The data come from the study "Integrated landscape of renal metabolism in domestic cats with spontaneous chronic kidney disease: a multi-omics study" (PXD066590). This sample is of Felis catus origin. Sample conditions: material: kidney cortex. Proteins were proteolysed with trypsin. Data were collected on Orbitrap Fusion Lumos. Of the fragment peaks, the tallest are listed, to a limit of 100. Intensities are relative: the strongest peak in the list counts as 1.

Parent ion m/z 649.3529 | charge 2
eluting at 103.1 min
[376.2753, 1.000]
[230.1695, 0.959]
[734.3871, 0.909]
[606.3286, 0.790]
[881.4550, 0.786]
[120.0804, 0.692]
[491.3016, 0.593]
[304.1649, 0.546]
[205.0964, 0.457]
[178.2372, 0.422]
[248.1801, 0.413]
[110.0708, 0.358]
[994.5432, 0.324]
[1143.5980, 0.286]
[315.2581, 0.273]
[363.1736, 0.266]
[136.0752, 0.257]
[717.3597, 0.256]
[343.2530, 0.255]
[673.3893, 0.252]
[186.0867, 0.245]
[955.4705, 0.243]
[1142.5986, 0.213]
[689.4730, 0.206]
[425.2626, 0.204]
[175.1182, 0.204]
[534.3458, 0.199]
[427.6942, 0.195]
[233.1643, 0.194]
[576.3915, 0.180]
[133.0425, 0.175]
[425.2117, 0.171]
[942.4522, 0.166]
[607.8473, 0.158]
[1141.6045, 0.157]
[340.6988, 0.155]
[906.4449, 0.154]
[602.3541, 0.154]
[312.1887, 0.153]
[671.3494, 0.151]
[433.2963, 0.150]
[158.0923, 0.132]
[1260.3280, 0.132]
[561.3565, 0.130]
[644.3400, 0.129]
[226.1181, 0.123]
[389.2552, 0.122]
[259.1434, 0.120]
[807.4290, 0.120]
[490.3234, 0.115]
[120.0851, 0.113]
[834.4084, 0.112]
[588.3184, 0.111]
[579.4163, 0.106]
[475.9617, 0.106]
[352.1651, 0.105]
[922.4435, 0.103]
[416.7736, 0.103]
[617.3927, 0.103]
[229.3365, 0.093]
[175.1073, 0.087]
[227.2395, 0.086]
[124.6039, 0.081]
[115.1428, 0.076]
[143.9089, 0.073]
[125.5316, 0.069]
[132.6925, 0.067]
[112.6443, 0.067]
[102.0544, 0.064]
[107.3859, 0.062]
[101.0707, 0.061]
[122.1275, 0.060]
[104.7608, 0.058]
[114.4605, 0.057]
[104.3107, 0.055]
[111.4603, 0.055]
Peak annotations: {"y1 +K(tmt)": 376.2753, "y2 +D": 491.3016, "y3 +D": 606.3286, "y4 +Q": 734.3871, "y5 +F": 881.4550, "y6 +L": 994.5432, "b2 +FG": 205.0964, "b3 +V": 304.1649, "y3-H2O": 588.3184, "y4-NH3": 717.3597, "Imm-Q": 101.0707, "Imm-F": 120.0804, "cleaved tag": 230.1695}
Likeliest peptide: FGVLFQDDK(tmt)
Match probability: 99%
Modifications: a TMT 6/10/11-plex tag on K9
Share of listed intensity explained: 44%
Bond coverage: 7 of 8
Protein match: Costars family protein ABRACL (ABRACL, A0ABI7X2B7)
Residues: 78-86
Measured neutral mass: 1296.691 Da